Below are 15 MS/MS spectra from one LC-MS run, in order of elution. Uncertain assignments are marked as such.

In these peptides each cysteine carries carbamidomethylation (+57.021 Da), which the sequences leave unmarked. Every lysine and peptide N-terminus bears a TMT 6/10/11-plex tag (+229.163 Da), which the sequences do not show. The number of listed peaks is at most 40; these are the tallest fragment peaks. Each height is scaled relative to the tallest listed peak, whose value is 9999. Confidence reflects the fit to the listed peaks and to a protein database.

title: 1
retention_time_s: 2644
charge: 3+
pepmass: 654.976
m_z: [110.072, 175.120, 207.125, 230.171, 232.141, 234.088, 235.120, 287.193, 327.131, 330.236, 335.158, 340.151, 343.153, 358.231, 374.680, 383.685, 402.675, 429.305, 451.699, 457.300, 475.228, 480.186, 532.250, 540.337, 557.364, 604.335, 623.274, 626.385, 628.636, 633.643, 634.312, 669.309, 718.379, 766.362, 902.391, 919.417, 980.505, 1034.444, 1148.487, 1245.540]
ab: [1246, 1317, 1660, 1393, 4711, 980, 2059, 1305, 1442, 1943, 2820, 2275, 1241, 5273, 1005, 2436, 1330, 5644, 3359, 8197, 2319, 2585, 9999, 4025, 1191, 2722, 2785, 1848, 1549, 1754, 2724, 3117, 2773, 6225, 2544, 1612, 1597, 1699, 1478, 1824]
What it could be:
- GAVM(ox)NPNDH(ox)PHGGGEGR (0.90)
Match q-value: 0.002
Peak identities:
175.120: y1
232.141: y2
475.228: y5
532.250: y6
669.309: y7
335.158: y7 2+
766.362: y8
383.685: y8 2+
919.417: y9
1034.444: y10
1148.487: y11
1245.540: y12
623.274: y12 2+
287.193: b1
358.231: b2
457.300: b3
604.335: b4
718.379: b5
374.680: y8-H2O 2+
902.391: y9-NH3
451.699: y9-NH3 2+
540.337: b4-CH4SO
980.505: b8-CH4SO
330.236: a2
429.305: a3
633.643: prec-CH4SO 3+
207.125: int. PH-CO
235.120: int. PH
327.131: int. PND
480.186: int. PNDH(ox)
110.072: immonium H
230.171: whole tag

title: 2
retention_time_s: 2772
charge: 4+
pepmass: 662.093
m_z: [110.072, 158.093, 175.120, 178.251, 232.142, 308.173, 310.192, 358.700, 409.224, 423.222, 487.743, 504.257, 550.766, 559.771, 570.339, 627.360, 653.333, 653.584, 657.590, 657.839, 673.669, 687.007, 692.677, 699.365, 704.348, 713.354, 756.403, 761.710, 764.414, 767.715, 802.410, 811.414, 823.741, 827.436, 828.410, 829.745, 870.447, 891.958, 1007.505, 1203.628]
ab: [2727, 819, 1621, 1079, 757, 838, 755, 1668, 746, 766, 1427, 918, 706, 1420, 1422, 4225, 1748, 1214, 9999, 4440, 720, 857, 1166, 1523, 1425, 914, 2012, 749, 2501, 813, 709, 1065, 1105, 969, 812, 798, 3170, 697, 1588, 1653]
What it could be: unassigned

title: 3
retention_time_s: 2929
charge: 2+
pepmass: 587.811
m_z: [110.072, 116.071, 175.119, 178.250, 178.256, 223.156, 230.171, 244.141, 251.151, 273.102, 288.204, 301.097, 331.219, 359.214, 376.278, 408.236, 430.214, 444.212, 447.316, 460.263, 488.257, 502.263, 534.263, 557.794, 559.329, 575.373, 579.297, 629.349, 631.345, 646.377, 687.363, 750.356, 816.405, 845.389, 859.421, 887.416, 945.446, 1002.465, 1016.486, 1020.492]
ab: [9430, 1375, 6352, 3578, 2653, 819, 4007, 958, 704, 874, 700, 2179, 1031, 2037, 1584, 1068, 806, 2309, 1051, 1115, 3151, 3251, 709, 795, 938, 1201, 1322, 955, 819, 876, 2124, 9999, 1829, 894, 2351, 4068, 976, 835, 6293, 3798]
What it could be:
- EEVM(diox)HIR (0.85)
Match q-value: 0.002
Peak identities:
175.119: y1
288.204: y2
687.363: y5
816.405: y6
359.214: b1
488.257: b2
750.356: b4
887.416: b5
444.212: b5 2+
408.236: y3-NH3
331.219: a1
460.263: a2
559.329: a3
859.421: a5
579.297: prec-NH3 2+
223.156: int. HI-CO
251.151: int. HI
273.102: int. M(diox)H-CO
301.097: int. M(diox)H
110.072: immonium H
230.171: whole tag

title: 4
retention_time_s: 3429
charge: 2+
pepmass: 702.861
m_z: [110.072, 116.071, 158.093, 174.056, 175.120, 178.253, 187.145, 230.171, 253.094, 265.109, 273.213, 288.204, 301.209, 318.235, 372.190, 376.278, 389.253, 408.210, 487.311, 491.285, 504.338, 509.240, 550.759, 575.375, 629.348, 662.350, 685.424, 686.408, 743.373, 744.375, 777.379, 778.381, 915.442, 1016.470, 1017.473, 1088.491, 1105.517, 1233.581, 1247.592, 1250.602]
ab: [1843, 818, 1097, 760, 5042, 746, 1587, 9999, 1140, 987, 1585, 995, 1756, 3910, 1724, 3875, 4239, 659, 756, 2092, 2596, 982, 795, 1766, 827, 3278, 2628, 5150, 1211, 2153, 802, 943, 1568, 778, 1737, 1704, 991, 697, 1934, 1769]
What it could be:
- AW(kyn)HDASDTIR (0.90)
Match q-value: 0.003
Peak identities:
175.120: y1
288.204: y2
389.253: y3
662.350: y6
777.379: y7
301.209: b1
491.285: b2
743.373: b4
1016.470: b7
158.093: y1-NH3
273.213: a1
110.072: immonium H
230.171: whole tag

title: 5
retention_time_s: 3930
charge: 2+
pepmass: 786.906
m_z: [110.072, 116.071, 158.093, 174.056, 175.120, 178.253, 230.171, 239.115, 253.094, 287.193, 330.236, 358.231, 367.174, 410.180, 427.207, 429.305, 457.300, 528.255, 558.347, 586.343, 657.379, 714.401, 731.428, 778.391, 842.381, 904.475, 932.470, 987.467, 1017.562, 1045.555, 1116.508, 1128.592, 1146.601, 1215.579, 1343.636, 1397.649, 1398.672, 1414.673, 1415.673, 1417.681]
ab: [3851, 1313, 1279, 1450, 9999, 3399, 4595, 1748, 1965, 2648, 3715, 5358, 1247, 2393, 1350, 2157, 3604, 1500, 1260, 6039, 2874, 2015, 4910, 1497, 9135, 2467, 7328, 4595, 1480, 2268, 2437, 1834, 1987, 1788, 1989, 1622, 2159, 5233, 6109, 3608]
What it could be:
- GAVEAGW(diox)ITHDR (0.90)
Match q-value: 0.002
Peak identities:
175.120: y1
427.207: y3
528.255: y4
987.467: y8
1116.508: y9
1215.579: y10
287.193: b1
358.231: b2
457.300: b3
586.343: b4
657.379: b5
714.401: b6
932.470: b7
1045.555: b8
1146.601: b9
158.093: y1-NH3
410.180: y3-NH3
842.381: y6-NH3
1128.592: b9-H2O
330.236: a2
429.305: a3
558.347: a4
904.475: a7
1017.562: a8
778.391: prec-NH3 2+
239.115: int. TH
253.094: int. HD
110.072: immonium H
230.171: whole tag

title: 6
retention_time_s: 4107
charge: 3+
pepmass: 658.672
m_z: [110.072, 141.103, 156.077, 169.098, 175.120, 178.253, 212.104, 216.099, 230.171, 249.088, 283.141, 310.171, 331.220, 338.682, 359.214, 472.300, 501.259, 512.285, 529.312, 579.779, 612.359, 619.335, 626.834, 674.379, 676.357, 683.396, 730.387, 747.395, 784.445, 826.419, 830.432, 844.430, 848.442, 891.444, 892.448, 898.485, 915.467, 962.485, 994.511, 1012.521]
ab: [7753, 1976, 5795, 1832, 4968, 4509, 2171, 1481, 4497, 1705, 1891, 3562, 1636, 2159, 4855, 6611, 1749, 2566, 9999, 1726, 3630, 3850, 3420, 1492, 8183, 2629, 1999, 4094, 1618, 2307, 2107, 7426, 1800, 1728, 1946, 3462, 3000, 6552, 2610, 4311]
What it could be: unknown

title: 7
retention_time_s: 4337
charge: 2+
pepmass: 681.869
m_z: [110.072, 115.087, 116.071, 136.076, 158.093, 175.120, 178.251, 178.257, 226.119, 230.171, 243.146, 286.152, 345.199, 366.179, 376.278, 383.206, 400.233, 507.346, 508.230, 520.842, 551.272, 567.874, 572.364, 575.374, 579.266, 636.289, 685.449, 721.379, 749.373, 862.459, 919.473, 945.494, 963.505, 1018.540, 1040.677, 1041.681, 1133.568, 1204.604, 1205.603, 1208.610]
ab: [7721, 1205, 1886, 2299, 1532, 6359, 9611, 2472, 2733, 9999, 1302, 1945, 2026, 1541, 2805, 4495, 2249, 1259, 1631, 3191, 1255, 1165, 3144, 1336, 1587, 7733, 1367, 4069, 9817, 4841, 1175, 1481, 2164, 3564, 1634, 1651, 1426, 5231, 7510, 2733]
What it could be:
- DM(diox)AGLLTPQR (0.90)
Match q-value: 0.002
Peak identities:
175.120: y1
400.233: y3
1018.540: y9
345.199: b1
508.230: b2
579.266: b3
636.289: b4
749.373: b5
862.459: b6
963.505: b7
158.093: y1-NH3
286.152: y2-NH3
383.206: y3-NH3
945.494: b7-H2O
551.272: a3
721.379: a5
230.171: whole tag

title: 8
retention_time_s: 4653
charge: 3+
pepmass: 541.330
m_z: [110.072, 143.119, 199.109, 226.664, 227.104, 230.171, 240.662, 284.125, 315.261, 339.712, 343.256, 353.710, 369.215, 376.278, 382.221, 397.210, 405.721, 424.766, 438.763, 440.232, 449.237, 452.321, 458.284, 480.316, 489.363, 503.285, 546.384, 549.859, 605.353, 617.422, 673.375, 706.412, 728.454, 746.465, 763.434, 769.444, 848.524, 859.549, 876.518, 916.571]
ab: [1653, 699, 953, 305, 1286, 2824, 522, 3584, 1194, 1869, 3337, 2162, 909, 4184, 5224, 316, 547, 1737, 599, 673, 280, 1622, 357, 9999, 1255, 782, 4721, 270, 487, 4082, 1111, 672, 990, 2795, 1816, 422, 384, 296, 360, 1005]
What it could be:
- IHPQ(deam)GIEAGLK (0.95)
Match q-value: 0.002
Peak identities:
376.278: y1
489.363: y2
546.384: y3
617.422: y4
746.465: y5
859.549: y6
916.571: y7
343.256: b1
480.316: b2
240.662: b2 2+
706.412: b4
353.710: b4 2+
763.434: b5
382.221: b5 2+
876.518: b6
438.763: b6 2+
503.285: b7 2+
728.454: y5-H2O
315.261: a1
452.321: a2
848.524: a6
199.109: int. PQ(deam)-CO
227.104: int. PQ(deam)
284.125: int. PQ(deam)G
397.210: int. PQ(deam)GI
110.072: immonium H
230.171: whole tag

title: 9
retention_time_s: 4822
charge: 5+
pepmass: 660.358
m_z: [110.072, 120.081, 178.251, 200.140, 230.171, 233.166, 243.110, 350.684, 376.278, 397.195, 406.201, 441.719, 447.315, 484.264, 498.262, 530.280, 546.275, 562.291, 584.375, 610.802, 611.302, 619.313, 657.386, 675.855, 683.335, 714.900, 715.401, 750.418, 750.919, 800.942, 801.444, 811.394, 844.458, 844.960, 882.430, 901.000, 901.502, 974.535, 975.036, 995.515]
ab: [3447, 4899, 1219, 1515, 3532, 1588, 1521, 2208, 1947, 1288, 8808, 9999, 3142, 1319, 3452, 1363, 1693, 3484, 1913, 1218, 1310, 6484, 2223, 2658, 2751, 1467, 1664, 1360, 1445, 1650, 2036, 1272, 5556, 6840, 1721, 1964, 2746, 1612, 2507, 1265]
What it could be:
- NEGH(ox)QAIQNIFISTADNEKEHAK (0.70)
Peak identities:
376.278: y1
447.315: y2
584.375: y3
657.386: y7 2+
714.900: y8 2+
750.418: y9 2+
800.942: y10 2+
844.458: y11 2+
901.000: y12 2+
974.535: y13 2+
530.280: b3
683.335: b4
811.394: b5
406.201: b5 2+
882.430: b6
441.719: b6 2+
995.515: b7
498.262: b7 2+
562.291: b8 2+
619.313: b9 2+
675.855: b10 2+
397.195: b5-H2O 2+
610.802: b9-NH3 2+
243.110: int. QN
110.072: immonium H
120.081: immonium F
230.171: whole tag
611.302: b9-NH3 2+ isotope
715.401: y8 2+ isotope
750.919: y9 2+ isotope
801.444: y10 2+ isotope
844.960: y11 2+ isotope
901.502: y12 2+ isotope
975.036: y13 2+ isotope

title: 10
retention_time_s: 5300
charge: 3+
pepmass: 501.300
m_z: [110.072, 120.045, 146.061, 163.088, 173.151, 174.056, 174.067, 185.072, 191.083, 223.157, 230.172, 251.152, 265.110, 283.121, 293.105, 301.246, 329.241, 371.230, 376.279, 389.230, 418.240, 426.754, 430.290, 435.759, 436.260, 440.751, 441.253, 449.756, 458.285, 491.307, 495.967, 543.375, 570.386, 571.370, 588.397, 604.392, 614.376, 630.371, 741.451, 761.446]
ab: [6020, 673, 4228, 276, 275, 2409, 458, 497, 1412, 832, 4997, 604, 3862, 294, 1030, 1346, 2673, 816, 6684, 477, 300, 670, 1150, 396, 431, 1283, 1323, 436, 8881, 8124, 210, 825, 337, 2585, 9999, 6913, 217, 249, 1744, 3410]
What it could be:
- VELW(kyn)HLDK (0.90)
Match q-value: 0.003
Peak identities:
376.279: y1
491.307: y2
604.392: y3
741.451: y4
371.230: y4 2+
329.241: b1
458.285: b2
571.370: b3
761.446: b4
449.756: b5 2+
440.751: b5-H2O 2+
301.246: a1
430.290: a2
543.375: a3
223.157: int. HL-CO
251.152: int. HL
110.072: immonium H
230.172: whole tag
441.253: b5-H2O 2+ isotope

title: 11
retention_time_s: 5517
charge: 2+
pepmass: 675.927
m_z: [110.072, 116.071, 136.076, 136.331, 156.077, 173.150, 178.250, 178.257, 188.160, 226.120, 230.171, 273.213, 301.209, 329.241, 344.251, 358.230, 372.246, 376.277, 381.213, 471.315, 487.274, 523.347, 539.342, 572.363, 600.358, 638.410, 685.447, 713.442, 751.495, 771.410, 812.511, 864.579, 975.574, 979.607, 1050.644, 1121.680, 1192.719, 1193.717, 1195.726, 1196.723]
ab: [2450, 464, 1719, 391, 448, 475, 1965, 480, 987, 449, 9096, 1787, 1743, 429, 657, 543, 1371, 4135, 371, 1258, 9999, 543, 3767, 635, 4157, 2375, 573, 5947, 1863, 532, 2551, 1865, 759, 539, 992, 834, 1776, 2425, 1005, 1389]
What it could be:
- AADILVYK (0.99)
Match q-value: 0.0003 | Cleavage: one end was not made by the enzyme
Peak identities:
376.277: y1
539.342: y2
638.410: y3
751.495: y4
864.579: y5
979.607: y6
1050.644: y7
301.209: b1
372.246: b2
487.274: b3
600.358: b4
713.442: b5
812.511: b6
975.574: b7
273.213: a1
344.251: a2
572.363: a4
685.447: a5
136.076: immonium Y
230.171: whole tag

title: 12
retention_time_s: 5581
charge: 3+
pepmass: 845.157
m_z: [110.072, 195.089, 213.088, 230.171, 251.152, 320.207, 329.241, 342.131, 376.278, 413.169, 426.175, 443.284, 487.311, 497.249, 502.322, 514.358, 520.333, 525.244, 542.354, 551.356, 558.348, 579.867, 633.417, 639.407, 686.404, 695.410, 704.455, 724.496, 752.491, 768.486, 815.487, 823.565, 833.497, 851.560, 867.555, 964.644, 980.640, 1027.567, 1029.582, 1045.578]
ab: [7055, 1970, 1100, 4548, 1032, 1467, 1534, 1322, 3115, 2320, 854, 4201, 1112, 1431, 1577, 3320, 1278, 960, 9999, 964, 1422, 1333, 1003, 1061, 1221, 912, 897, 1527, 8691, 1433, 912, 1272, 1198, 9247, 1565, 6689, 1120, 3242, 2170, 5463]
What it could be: no peptide assigned

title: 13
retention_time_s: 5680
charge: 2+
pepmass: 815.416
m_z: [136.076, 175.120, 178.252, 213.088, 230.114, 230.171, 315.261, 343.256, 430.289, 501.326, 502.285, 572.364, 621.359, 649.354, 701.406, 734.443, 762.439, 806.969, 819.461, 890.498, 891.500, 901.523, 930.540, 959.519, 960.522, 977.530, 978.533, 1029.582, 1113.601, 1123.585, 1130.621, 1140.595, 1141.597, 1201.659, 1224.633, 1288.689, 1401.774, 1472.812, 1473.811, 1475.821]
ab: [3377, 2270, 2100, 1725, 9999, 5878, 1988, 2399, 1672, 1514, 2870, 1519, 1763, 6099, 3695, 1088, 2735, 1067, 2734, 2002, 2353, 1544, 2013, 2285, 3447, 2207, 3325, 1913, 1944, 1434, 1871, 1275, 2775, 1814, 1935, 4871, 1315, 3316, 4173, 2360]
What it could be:
- GSQFIGASYM(ox)IPN (0.99)
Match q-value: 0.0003 | Cleavage: one end was not made by the enzyme
Peak identities:
230.114: y2
502.285: b3
649.354: b4
762.439: b5
819.461: b6
890.498: b7
977.530: b8
1140.595: b9
213.088: y2-NH3
959.519: b8-H2O
621.359: a4
734.443: a5
136.076: immonium Y
230.171: whole tag

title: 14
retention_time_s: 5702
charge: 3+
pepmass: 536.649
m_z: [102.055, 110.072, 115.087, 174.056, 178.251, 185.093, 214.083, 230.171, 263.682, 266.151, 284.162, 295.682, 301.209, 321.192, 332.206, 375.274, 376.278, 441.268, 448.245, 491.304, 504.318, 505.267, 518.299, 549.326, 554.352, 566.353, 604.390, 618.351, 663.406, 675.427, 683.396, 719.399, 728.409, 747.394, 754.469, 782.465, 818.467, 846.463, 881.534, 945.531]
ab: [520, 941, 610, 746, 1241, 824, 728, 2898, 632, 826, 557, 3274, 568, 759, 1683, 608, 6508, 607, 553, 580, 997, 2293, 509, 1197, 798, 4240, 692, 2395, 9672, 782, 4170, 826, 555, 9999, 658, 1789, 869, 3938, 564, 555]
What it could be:
- AM(ox)GIEVVPW(kyn)K (0.90)
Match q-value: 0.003
Peak identities:
376.278: y1
566.353: y2
663.406: y3
332.206: y3 2+
301.209: b1
448.245: b2
505.267: b3
618.351: b4
747.394: b5
846.463: b6
945.531: b7
549.326: y2-NH3
441.268: b3-CH4SO
554.352: b4-CH4SO
683.396: b5-CH4SO
782.465: b6-CH4SO
881.534: b7-CH4SO
719.399: a5
818.467: a6
102.055: immonium E
230.171: whole tag

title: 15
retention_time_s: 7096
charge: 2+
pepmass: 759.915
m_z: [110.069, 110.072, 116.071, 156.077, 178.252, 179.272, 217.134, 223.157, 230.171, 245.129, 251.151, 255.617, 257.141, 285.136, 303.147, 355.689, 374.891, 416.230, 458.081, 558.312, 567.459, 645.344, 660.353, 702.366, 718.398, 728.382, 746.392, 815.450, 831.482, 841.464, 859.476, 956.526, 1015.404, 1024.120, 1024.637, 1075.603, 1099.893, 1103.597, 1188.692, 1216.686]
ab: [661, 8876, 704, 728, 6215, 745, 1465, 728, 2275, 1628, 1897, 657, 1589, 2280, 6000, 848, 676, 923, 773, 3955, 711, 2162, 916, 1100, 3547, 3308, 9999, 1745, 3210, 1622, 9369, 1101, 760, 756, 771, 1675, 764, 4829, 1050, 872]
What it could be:
- VGGDSTLPFLHF (0.99)
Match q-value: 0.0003 | Cleavage: one end was not made by the enzyme
Peak identities:
303.147: y2
416.230: y3
660.353: y5
558.312: b4
645.344: b5
746.392: b6
859.476: b7
956.526: b8
1103.597: b9
1216.686: b10
285.136: y2-H2O
728.382: b6-H2O
841.464: b7-H2O
718.398: a6
831.482: a7
1075.603: a9
1188.692: a10
217.134: int. PF-CO
223.157: int. LH-CO
245.129: int. PF
251.151: int. LH
110.072: immonium H
230.171: whole tag

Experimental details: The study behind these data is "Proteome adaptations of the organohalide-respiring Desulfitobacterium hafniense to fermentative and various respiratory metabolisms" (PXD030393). Material from Desulfitobacterium hafniense DCB-2 was analysed. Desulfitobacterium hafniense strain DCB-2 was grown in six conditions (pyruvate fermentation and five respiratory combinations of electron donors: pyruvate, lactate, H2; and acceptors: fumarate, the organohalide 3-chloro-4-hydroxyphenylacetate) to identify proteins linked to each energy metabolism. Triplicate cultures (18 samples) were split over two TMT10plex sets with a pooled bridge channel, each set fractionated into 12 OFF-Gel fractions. Sample details: strain: DCB-2; material: cells; extract: OFF-Gel peptide fraction; fraction: 05. Proteins were cut into peptides with trypsin. Setup: Orbitrap Fusion Lumos, HCD.